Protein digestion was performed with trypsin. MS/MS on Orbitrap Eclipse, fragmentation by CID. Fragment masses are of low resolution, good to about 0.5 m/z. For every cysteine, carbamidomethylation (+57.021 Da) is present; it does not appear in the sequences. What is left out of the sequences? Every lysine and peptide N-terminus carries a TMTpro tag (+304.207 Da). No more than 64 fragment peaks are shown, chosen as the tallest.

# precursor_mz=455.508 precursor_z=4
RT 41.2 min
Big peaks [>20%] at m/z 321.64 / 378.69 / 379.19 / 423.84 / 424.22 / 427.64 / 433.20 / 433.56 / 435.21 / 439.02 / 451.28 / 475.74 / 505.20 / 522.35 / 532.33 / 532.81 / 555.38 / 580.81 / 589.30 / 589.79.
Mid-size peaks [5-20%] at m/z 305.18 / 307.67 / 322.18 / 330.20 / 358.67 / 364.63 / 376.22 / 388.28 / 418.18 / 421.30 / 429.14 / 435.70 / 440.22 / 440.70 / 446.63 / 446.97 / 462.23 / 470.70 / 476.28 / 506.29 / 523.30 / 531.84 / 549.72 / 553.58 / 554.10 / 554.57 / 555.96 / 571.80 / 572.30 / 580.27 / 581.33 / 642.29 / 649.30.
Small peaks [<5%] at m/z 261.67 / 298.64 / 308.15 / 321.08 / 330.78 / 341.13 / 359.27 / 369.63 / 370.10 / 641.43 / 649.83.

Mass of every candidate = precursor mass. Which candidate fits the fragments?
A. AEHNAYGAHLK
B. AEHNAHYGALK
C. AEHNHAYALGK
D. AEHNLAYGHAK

AEHNLAYGHAK, option D.

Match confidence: 0.99
Peaks accounted for: 321.64 (b3 2+) | 330.20 (y3 2+) | 376.22 (b1) | 378.69 (b4 2+) | 433.20 (y1-H2O or b9 3+) | 435.21 (b5 2+) | 439.02 (y9 3+) | 440.70 (y5 2+) | 451.28 (y1) | 470.70 (b6 2+) | 475.74 (y6 2+) | 505.20 (b2) | 506.29 (b2 iso1) | 522.35 (y2) | 523.30 (y2 iso1) | 532.33 (y7 2+) | 580.81 (b8 2+) | 589.30 (y8 2+)